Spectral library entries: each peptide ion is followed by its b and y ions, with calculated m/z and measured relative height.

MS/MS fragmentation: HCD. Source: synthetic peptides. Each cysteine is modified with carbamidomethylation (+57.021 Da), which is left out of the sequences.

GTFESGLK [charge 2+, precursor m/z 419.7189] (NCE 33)
mz 147.113 ab 74 id y1
mz 159.076 ab 56 id b2
mz 260.197 ab 18 id y2
mz 317.218 ab 37 id y3
mz 340.684 ab 7 id y6^2+
mz 404.250 ab 100 id y4
mz 533.293 ab 84 id y5
mz 680.361 ab 91 id y6

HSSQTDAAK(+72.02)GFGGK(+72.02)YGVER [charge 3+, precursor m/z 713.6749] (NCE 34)
mz 175.119 ab 35 id y1
mz 225.098 ab 9 id b2
mz 304.162 ab 9 id y2
mz 312.161 ab 18 id y5^2+
mz 364.154 ab 3 id b7^2+
mz 403.230 ab 6 id y3
mz 412.219 ab 4 id y6^2+
mz 440.189 ab 9 id b4
mz 460.251 ab 34 id y4
mz 469.241 ab 3 id y8^2+
mz 499.731 ab 3 id b9^2+
mz 528.241 ab 4 id b10^2+
mz 541.237 ab 6 id b5
mz 542.775 ab 5 id y9^2+
mz 623.315 ab 49 id y5
mz 656.263 ab 24 id b6
mz 727.301 ab 24 id b7
mz 798.338 ab 55 id b8
mz 823.431 ab 10 id y6
mz 880.452 ab 31 id y7
mz 937.474 ab 99 id y8
mz 998.454 ab 12 id b9
mz 1055.475 ab 23 id b10
mz 1084.542 ab 34 id y9
mz 1141.564 ab 100 id y10
mz 1202.544 ab 6 id b11
mz 1316.587 ab 3 id b13
mz 1341.680 ab 13 id y11

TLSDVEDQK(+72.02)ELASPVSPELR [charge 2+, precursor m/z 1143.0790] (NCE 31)
mz 175.119 ab 17 id y1
mz 215.139 ab 9 id b2
mz 288.203 ab 12 id y2
mz 302.171 ab 2 id b3
mz 417.198 ab 19 id b4
mz 417.246 ab 2 id y3
mz 514.298 ab 45 id y4
mz 516.266 ab 1 id b5
mz 601.330 ab 51 id y5
mz 609.280 ab 2 id b10^2+
mz 645.309 ab 4 id b6
mz 700.399 ab 1 id y6
mz 760.336 ab 4 id b7
mz 797.452 ab 100 id y7
mz 884.484 ab 76 id y8
mz 888.395 ab 2 id b8
mz 955.521 ab 42 id y9
mz 1068.605 ab 26 id y10
mz 1088.511 ab 10 id b9
mz 1197.647 ab 18 id y11
mz 1217.553 ab 10 id b10
mz 1330.637 ab 1 id b11
mz 1397.763 ab 16 id y12
mz 1401.674 ab 2 id b12
mz 1488.706 ab 2 id b13
mz 1525.822 ab 7 id y13
mz 1640.849 ab 10 id y14
mz 1769.892 ab 6 id y15
mz 1868.960 ab 1 id y16

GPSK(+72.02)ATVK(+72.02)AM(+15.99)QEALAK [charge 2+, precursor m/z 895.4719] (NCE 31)
mz 147.113 ab 21 id y1
mz 155.081 ab 46 id b2
mz 218.150 ab 32 id y2
mz 242.114 ab 36 id b3
mz 402.271 ab 28 id y4
mz 442.230 ab 54 id b4
mz 457.253 ab 5 id b8^2+
mz 513.267 ab 34 id b5
mz 531.314 ab 13 id y5
mz 539.284 ab 7 id y9^2+
mz 659.372 ab 2 id y6
mz 730.359 ab 5 id b13^2+
mz 822.419 ab 6 id b15^2+
mz 877.445 ab 100 id y8
mz 913.499 ab 11 id b8
mz 1077.561 ab 42 id y9
mz 1131.571 ab 5 id b10
mz 1277.677 ab 24 id y11
mz 1348.714 ab 25 id y12

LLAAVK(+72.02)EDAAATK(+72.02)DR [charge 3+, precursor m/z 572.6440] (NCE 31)
mz 175.119 ab 100 id y1
mz 227.175 ab 27 id b2
mz 296.158 ab 18 id y4^2+
mz 298.213 ab 13 id b3
mz 369.250 ab 9 id b4
mz 468.318 ab 9 id b5
mz 490.262 ab 31 id y3
mz 591.310 ab 39 id y4
mz 662.347 ab 58 id y5
mz 668.434 ab 7 id b6
mz 733.384 ab 40 id y6
mz 745.378 ab 3 id y13^2+
mz 797.477 ab 6 id b7
mz 804.421 ab 8 id y7
mz 912.504 ab 5 id b8
mz 919.448 ab 11 id y8
mz 983.541 ab 2 id b9
mz 1054.578 ab 6 id b10
mz 1226.663 ab 3 id b12
mz 1248.607 ab 5 id y10

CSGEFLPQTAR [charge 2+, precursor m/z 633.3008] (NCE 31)
mz 175.119 ab 23 id y1
mz 248.070 ab 22 id b2
mz 286.661 ab 5 id y5^2+
mz 305.091 ab 12 id b3
mz 343.203 ab 4 id y6^2+
mz 347.204 ab 6 id y3
mz 416.737 ab 1 id y7^2+
mz 434.134 ab 14 id b4
mz 572.315 ab 100 id y5
mz 581.202 ab 6 id b5
mz 685.399 ab 34 id y6
mz 694.286 ab 2 id b6
mz 791.339 ab 1 id b7
mz 832.468 ab 34 id y7
mz 961.510 ab 5 id y8
mz 1018.532 ab 32 id y9
mz 1105.564 ab 11 id y10

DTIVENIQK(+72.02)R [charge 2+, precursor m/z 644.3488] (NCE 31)
mz 175.119 ab 100 id y1
mz 217.082 ab 28 id b2
mz 330.166 ab 38 id b3
mz 365.714 ab 1 id y5^2+
mz 375.235 ab 17 id y2
mz 429.234 ab 7 id b4
mz 430.235 ab 7 id y6^2+
mz 479.769 ab 1 id y7^2+
mz 503.294 ab 31 id y3
mz 558.277 ab 7 id b5
mz 616.378 ab 13 id y4
mz 672.320 ab 2 id b6
mz 730.421 ab 42 id y5
mz 785.404 ab 3 id b7
mz 859.463 ab 86 id y6
mz 913.463 ab 2 id b8
mz 958.532 ab 66 id y7
mz 1071.616 ab 8 id y8

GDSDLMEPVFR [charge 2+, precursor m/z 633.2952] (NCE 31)
mz 173.056 ab 23 id b2
mz 175.119 ab 75 id y1
mz 260.088 ab 17 id b3
mz 322.187 ab 14 id y2
mz 375.115 ab 17 id b4
mz 518.309 ab 52 id y4
mz 619.239 ab 3 id b6
mz 647.351 ab 48 id y5
mz 778.392 ab 100 id y6
mz 891.476 ab 8 id y7
mz 1006.503 ab 11 id y8
mz 1091.471 ab 1 id b10
mz 1093.535 ab 2 id y9

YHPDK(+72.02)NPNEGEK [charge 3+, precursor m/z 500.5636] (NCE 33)
mz 147.113 ab 14 id y1
mz 276.155 ab 4 id y2
mz 301.130 ab 100 id b2
mz 333.177 ab 23 id y3
mz 337.161 ab 56 id y6^2+
mz 357.166 ab 4 id b5^2+
mz 414.188 ab 1 id b6^2+
mz 462.219 ab 23 id y4
mz 513.209 ab 11 id b4
mz 576.262 ab 34 id y5
mz 584.257 ab 1 id b9^2+
mz 600.281 ab 4 id y10^2+
mz 673.315 ab 99 id y6
mz 713.325 ab 32 id b5
mz 787.358 ab 6 id y7
mz 827.368 ab 20 id b6
mz 924.421 ab 1 id b7
mz 987.474 ab 1 id y8
mz 1102.501 ab 1 id y9

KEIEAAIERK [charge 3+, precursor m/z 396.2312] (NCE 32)
mz 147.113 ab 90 id y1
mz 152.111 ab 4 id y2^2+
mz 258.145 ab 29 id b2
mz 273.174 ab 7 id y4^2+
mz 303.214 ab 100 id y2
mz 308.692 ab 17 id y5^2+
mz 344.211 ab 31 id y6^2+
mz 371.229 ab 2 id b3
mz 432.257 ab 3 id y3
mz 465.274 ab 50 id y8^2+
mz 500.271 ab 44 id b4
mz 520.790 ab 58 id b9^2+
mz 529.796 ab 63 id y9^2+
mz 571.309 ab 29 id b5
mz 616.378 ab 89 id y5
mz 687.415 ab 77 id y6
mz 884.472 ab 1 id b8
mz 929.541 ab 3 id y8

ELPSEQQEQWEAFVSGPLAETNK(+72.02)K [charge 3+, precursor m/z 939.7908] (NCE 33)
mz 147.113 ab 16 id y1
mz 243.134 ab 15 id b2
mz 340.187 ab 10 id b3
mz 347.229 ab 16 id y2
mz 427.219 ab 4 id b4
mz 461.272 ab 16 id y3
mz 486.772 ab 28 id y8^2+
mz 515.282 ab 3 id y9^2+
mz 556.261 ab 2 id b5
mz 562.320 ab 35 id y4
mz 684.320 ab 9 id b6
mz 691.362 ab 36 id y5
mz 762.399 ab 45 id y6
mz 812.378 ab 14 id b7
mz 875.483 ab 13 id y7
mz 941.421 ab 12 id b8
mz 972.536 ab 64 id y8
mz 1029.557 ab 55 id y9
mz 1069.480 ab 30 id b9
mz 1116.589 ab 100 id y10
mz 1215.658 ab 27 id y11
mz 1239.593 ab 8 id y21^2+
mz 1255.559 ab 13 id b10
mz 1288.119 ab 9 id y22^2+
mz 1362.726 ab 13 id y12
mz 1384.602 ab 6 id b11
mz 1433.763 ab 6 id y13
mz 1455.639 ab 15 id b12
mz 1602.707 ab 3 id b13

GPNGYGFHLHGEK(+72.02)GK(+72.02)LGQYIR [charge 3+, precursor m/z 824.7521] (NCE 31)
mz 155.081 ab 38 id b2
mz 175.119 ab 100 id y1
mz 269.124 ab 23 id b3
mz 288.203 ab 8 id y2
mz 326.146 ab 13 id b4
mz 451.266 ab 11 id y3
mz 472.225 ab 7 id b9^2+
mz 489.209 ab 4 id b5
mz 540.754 ab 6 id b10^2+
mz 579.325 ab 4 id y4
mz 603.846 ab 3 id y9^2+
mz 633.786 ab 7 id b12^2+
mz 636.346 ab 45 id y5
mz 749.430 ab 24 id y6
mz 765.407 ab 10 id y12^2+
mz 830.358 ab 3 id b8
mz 890.479 ab 27 id y14^2+
mz 943.442 ab 8 id b9
mz 949.547 ab 9 id y7
mz 964.013 ab 8 id y15^2+
mz 992.524 ab 33 id y16^2+
mz 1006.568 ab 18 id y8
mz 1011.495 ab 7 id b18^2+
mz 1074.055 ab 7 id y17^2+
mz 1102.566 ab 40 id y18^2+
mz 1149.569 ab 6 id b20^2+
mz 1159.587 ab 10 id y19^2+
mz 1206.684 ab 7 id y9
mz 1266.565 ab 2 id b12
mz 1335.727 ab 11 id y10
mz 1392.748 ab 20 id y11
mz 1523.703 ab 4 id b14
mz 1529.807 ab 6 id y12